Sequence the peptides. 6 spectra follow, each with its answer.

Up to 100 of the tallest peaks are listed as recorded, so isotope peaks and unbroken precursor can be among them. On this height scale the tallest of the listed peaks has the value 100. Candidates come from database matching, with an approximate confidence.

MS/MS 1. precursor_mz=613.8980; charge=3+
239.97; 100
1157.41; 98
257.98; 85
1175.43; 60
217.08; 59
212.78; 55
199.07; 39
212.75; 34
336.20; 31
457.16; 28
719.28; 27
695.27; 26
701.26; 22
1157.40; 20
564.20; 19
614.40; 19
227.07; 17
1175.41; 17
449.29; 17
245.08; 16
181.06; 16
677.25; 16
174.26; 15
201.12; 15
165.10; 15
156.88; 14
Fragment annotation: 245.08 = b2, 719.28 = b6, 1175.43 = b10, 695.27 = b12^2, 227.07 = b2-H2O, 564.20 = b5-H2O, 701.26 = b6-H2O, 1157.41 = b10-H2O, 217.08 = a2, 457.16 = internal-PDED
Matches:
1. EDAEHHPDEDVDESES (confidence 90%)
Monoisotopic mass: 1838.6715 Da
Matched intensity: 42%
Protein: Crooked neck-like protein 1 (CRNKL1, Q9BZJ0)
Residues: 833-848

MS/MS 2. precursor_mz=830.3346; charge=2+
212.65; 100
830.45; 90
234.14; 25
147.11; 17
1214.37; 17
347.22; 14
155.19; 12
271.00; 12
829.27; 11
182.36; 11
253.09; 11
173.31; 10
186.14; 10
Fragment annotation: 147.11 = y1, 234.14 = y2, 347.22 = y3, 1214.37 = b10
Matches:
1. NDHDDDEDEEVISK (confidence 90%)
Monoisotopic mass: 1658.6544 Da
Matched intensity: 22%
Protein: General transcription factor 3C polypeptide 1 (GTF3C1, Q12789)
Residues: 342-355

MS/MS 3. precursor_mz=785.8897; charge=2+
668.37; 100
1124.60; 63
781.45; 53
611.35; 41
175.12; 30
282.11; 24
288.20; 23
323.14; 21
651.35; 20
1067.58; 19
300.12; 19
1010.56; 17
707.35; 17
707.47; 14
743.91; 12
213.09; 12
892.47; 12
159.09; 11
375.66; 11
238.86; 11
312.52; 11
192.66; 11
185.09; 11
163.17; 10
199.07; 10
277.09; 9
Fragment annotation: 175.12 = y1, 288.20 = y2, 611.35 = y5, 668.37 = y6, 781.45 = y7, 1010.56 = y9, 1067.58 = y10, 1124.60 = y11, 651.35 = y6-NH3, 199.07 = b2-H2O, 300.12 = b3-H2O
Matches:
1. DTTEGGTQIGPPEIR (confidence 99%)
Monoisotopic mass: 1569.7635 Da
Matched intensity: 67%
Protein: Protein AHNAK2 (AHNAK2, Q8IVF2)
Residues: 469-483

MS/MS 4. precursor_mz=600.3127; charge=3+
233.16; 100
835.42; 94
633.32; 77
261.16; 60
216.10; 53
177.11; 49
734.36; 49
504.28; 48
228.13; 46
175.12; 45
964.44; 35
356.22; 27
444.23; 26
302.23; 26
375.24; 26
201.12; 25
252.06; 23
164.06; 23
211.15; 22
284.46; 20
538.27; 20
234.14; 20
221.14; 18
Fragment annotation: 175.12 = y1, 375.24 = y3, 504.28 = y4, 633.32 = y5, 734.36 = y6, 835.42 = y7, 964.44 = y8, 261.16 = b2, 233.16 = a2, 201.12 = internal-LS, 228.13 = internal-IGG
Matches:
1. LFIGGLSFETTEESLR (confidence 99%)
Monoisotopic mass: 1797.9149 Da
Matched intensity: 65%
Protein: Heterogeneous nuclear ribonucleoproteins A2/B1 (HNRNPA2B1, P22626)
Residues: 23-38

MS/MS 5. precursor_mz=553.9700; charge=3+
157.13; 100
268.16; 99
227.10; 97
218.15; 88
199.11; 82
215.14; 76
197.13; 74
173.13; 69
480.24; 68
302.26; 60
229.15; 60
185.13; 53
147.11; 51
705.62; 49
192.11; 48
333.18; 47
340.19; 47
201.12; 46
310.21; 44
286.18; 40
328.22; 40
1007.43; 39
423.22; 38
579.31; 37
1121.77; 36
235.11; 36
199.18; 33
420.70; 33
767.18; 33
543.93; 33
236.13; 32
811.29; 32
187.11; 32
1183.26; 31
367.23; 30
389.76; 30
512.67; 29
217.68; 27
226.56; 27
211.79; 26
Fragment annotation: 147.11 = y1, 218.15 = y2, 333.18 = y3, 480.24 = y4, 579.31 = y5, 185.13 = b2, 286.18 = b3, 201.12 = y2-NH3, 268.16 = b3-H2O, 367.23 = b4-H2O, 157.13 = a2, 340.19 = internal-PEL
Matches:
1. ALTVPELTQQVFDAK (confidence 99%)
Monoisotopic mass: 1658.8879 Da
Matched intensity: 36%
Protein: Tubulin beta chain (TUBB, P07437)
Residues: 283-297

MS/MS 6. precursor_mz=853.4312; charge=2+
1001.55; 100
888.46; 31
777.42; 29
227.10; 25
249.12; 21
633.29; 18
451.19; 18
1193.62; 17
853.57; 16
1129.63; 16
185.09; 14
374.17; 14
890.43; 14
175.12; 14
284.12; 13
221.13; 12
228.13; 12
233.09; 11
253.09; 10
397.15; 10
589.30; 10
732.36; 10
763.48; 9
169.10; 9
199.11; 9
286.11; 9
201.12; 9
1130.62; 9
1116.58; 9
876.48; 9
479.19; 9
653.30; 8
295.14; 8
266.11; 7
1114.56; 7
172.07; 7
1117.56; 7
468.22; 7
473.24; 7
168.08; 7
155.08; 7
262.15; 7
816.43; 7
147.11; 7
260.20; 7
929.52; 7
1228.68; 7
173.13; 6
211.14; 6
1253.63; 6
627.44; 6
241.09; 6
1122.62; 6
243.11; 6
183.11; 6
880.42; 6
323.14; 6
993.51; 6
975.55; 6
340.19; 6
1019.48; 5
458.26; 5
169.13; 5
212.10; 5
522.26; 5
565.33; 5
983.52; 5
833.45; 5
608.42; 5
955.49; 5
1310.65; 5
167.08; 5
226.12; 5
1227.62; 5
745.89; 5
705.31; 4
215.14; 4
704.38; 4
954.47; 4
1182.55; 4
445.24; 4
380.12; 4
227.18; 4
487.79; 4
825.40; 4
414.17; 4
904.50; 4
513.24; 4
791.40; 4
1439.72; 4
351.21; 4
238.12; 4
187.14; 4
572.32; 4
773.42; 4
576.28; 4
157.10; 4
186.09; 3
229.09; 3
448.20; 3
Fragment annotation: 147.11 = y1, 260.20 = y2, 522.26 = y4, 653.30 = y5, 880.42 = y7, 993.51 = y8, 1193.62 = y10, 172.07 = b3, 286.11 = b4, 414.17 = b5, 513.24 = b6, 458.26 = y4-CH4SO, 589.30 = y5-CH4SO, 816.43 = y7-CH4SO, 929.52 = y8-CH4SO, 1129.63 = y10-CH4SO, 397.15 = b5-NH3
Matches:
1. GGGNQVSLLNIMM[Oxidation]DLK (confidence 85%)
Monoisotopic mass: 1704.8539 Da
Matched intensity: 15%

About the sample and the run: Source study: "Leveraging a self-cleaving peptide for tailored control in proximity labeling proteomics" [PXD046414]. Taxon: Homo sapiens. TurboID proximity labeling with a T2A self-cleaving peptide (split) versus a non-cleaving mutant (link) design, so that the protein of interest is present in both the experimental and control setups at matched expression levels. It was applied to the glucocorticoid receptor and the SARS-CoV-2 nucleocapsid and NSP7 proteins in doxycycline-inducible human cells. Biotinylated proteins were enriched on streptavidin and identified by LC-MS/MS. Proteolytic enzyme: trypsin. Acquired on Q Exactive HF. Fragments with a clear isotope pattern were recalculated as singly charged ions.